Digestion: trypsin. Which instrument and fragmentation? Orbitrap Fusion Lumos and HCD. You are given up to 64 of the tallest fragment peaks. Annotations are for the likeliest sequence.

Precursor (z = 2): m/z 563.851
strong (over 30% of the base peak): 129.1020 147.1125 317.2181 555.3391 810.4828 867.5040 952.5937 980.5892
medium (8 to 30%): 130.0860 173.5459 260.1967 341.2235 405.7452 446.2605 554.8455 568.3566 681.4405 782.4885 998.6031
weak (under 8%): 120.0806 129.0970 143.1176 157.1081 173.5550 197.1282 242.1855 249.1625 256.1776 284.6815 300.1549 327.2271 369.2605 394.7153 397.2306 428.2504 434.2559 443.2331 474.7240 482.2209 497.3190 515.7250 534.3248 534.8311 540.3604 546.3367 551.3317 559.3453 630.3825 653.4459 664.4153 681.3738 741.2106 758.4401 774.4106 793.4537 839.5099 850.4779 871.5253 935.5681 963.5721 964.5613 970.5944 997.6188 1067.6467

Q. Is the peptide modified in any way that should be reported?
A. No, none.

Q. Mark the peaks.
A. y1+ 147.1125; y2+ 260.1967; y3+ 317.2181; y4+ 446.2605; y5+ 559.3453; y6+ 630.3825; y7+ 758.4401; y8+ 871.5253; y9+ 970.5944; b2+ 256.1776; b3+ 369.2605; b4+ 497.3190; b5+ 568.3566; b5++ 284.6815; b6+ 681.4405; b6++ 341.2235; b7+ 810.4828; b7++ 405.7452; b8+ 867.5040; b8++ 434.2559; b9+ 980.5892; y1-H2O+ 129.1020; y1-NH3+ 130.0860; y2-H2O+ 242.1855; y4-H2O+ 428.2504; b5-NH3+ 551.3317; b6-NH3+ 664.4153; b7-NH3+ 793.4537; b7-NH3++ 397.2306; b8-NH3+ 850.4779; a5+ 540.3604; a6+ 653.4459; a7+ 782.4885; a8+ 839.5099; a9+ 952.5937; precursor-H2O++ 554.8455; precursor-NH3++ 555.3391; LEG internal 300.1549

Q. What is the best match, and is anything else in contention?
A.
1. RVLQALEGLK 0.99

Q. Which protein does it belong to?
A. Small ribosomal subunit protein eS19 (Rps19, Q9CZX8), residues 102 to 111.

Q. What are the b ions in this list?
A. b2, b3, b4, b5, b6, b7, b8 and b9.

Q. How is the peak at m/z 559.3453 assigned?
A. Peak m/z 559.3453 -> y5+: the last 5 residues (LEGLK), charge 1+.

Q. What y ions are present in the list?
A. y1, y2, y3, y4, y5, y6, y7, y8 and y9.